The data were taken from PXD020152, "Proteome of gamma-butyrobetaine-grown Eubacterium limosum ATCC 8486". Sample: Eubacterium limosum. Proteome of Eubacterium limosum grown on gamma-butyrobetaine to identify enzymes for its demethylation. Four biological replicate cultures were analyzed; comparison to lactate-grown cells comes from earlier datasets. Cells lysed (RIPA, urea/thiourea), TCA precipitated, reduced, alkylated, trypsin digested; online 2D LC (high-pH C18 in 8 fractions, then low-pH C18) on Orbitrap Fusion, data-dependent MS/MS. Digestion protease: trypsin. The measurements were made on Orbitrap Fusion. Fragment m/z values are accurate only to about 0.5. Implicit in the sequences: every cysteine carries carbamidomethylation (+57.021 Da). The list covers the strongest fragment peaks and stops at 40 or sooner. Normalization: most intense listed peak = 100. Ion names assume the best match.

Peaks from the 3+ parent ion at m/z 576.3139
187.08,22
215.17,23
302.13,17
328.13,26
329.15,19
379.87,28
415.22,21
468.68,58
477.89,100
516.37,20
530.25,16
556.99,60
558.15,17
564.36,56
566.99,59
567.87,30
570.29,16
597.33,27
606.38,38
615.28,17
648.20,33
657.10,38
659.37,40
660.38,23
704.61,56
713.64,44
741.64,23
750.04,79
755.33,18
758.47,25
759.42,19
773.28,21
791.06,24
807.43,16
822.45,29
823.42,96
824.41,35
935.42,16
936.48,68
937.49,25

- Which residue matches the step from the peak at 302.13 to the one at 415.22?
  The two peaks differ by 113.09; this matches leucine or isoleucine (L/I), residue mass 113.08.

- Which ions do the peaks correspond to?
  530.25 (y(5)) | 659.37 (y(6) +E) | 758.47 (y(7) +V) | 379.87 (y(7)(2+)) | 477.89 (y(9)(2+) +PV) | 556.99 (y(11)(2+) +GT) | 606.38 (y(12)(2+) +V) | 657.10 (y(13)(2+) +T) | 713.64 (y(14)(2+) +L) | 302.13 (b(3) +DGE) | 415.22 (b(4) +L) | 516.37 (b(5) +T) | 615.28 (b(6) +V) | 773.28 (b(8) +GT) | 741.64 (b(15)(2+)) | 791.06 (b(16)(2+) +V) | 328.13 (y(3)-NH3) | 755.33 (b(8)-H2O) | 597.33 (b(6)-H2O or y(12)-H2O(2+)) | 570.29 (prec-H2O(3+)) | 660.38 (y(6) 13C)

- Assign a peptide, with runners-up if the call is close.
  DGELTVGTPVVENAVVK (confidence 99%)